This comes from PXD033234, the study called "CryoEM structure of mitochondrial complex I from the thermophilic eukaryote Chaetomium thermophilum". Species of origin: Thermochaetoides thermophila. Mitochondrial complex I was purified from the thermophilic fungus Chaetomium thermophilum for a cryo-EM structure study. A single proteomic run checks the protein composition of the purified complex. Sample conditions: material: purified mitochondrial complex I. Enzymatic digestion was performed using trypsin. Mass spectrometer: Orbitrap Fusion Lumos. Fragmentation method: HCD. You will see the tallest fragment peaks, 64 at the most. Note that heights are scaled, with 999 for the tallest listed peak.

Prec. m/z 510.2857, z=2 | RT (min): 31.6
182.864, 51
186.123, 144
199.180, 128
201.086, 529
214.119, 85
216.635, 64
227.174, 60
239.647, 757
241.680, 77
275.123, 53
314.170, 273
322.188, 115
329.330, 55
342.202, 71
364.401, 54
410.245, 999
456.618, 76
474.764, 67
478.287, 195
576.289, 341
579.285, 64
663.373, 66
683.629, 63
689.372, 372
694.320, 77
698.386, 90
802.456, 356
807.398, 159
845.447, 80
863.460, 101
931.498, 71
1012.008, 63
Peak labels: y2 at 322.188 | y3 at 478.287 | y6++ at 410.245 | y7++ at 474.764 | b2 at 201.086 | b3 at 314.170 | b6 at 698.386 | b7 at 845.447 | y4-NH3 at 576.289 | y5-NH3 at 689.372 | y6-NH3 at 802.456 | y7-NH3 at 931.498 | internal LI-CO at 199.180 | internal LI at 227.174 | internal LID at 342.202
Putative peptide: AELIDRFR, probability 0.99
Formula: C45H74N14O13
Calculated monoisotopic mass: 1018.5560 Da
Backbone bonds with an ion: 6 of 7
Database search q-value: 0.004
Source protein: MICOS complex subunit MIC60 (CTHT_0073820, G0SHY5)
Position in protein: 567-574
Observed mass: 1018.557 Da